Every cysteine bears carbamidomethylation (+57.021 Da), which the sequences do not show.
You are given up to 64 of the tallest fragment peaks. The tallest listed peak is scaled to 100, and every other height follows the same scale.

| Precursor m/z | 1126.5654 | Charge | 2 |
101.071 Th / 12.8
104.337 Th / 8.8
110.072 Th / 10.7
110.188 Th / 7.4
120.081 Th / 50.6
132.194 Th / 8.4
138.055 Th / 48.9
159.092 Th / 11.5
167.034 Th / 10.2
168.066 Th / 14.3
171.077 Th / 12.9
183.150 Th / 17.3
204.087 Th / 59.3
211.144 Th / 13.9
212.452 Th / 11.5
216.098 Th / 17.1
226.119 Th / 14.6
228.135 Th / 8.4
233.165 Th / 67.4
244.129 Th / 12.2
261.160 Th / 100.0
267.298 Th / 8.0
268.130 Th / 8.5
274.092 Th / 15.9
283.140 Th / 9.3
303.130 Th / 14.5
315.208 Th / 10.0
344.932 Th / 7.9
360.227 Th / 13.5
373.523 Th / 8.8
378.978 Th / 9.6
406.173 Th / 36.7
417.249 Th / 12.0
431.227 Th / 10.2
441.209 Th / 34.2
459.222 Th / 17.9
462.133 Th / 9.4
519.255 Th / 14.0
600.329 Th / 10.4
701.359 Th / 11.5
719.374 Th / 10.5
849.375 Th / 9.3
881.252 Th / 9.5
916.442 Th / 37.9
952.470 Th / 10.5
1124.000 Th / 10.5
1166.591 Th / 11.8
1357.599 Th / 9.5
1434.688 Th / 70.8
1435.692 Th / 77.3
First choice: IFVGSSQVPIVFENTDLHSY (0.90)
PTMs: none; Theoretical neutral mass: 2251.1161 Da; Precursor error: +0.1 ppm; Cleavages seen: 8 of 19; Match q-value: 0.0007; Protein match: Nidogen-1 (NID1, P14543); Residues: 442-461; Species: Homo sapiens; Residues whose order the peaks leave open: I1-F2, S5-Q7, P9-E13, N14-D16, H18-Y20
Fragment ions:
406.173 y3
519.255 y4
849.375 y7
1434.688 y12
261.160 b2
360.227 b3
417.249 b4
719.374 b7
701.359 b7-H2O
233.165 a2
226.119 int VGS-H2O
244.129 int VGS
303.130 int SSQ
101.071 imm Q
110.072 imm H
120.081 imm F
1435.692 y12 M+1

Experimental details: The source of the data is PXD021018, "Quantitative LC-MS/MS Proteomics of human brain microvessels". Sample species: Homo sapiens. Recorded for this sample: material: brain microvessels; extract: tryptic peptides (FASP). The protein sample was treated with trypsin for digestion. Setup: Q Exactive HF, HCD.